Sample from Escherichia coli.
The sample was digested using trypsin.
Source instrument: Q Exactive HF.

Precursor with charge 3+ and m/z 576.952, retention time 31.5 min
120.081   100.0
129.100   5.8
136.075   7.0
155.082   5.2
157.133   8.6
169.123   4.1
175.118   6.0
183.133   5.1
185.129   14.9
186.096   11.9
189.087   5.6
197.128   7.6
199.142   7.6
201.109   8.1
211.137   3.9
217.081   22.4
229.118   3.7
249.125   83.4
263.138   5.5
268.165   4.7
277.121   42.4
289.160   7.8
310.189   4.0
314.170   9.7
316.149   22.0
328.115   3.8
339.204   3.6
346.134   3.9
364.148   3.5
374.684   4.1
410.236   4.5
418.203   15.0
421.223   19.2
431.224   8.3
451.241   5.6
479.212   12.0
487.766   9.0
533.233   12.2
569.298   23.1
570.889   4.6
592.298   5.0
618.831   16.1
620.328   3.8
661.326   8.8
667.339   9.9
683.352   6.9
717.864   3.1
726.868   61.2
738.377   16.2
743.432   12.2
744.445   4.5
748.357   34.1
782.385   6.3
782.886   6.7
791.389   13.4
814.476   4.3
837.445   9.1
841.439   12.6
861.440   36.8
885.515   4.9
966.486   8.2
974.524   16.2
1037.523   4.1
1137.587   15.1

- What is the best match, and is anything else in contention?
  1. FESEVYILSKDEGGR (0.99)

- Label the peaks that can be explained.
  - 175.118: y1
- 289.160: y3
- 418.203: y4
- 533.233: y5
- 661.326: y6
- 748.357: y7
- 374.684: y7(2+)
- 861.440: y8
- 431.224: y8(2+)
- 974.524: y9
- 487.766: y9(2+)
- 1137.587: y10
- 569.298: y10(2+)
- 618.831: y11(2+)
- 683.352: y12(2+)
- 726.868: y13(2+)
- 791.389: y14(2+)
- 364.148: b3
- 717.864: y13-H2O(2+)
- 782.385: y14-H2O(2+)
- 249.125: a2
- 189.087: int ES-CO
- 217.081: int ES
- 229.118: int EV
- 263.138: int VY
- 316.149: int SEV
- 479.212: int SEVY
- 120.081: Imm-F
- 136.075: Imm-Y
- 782.886: y14-H2O(2+) 13C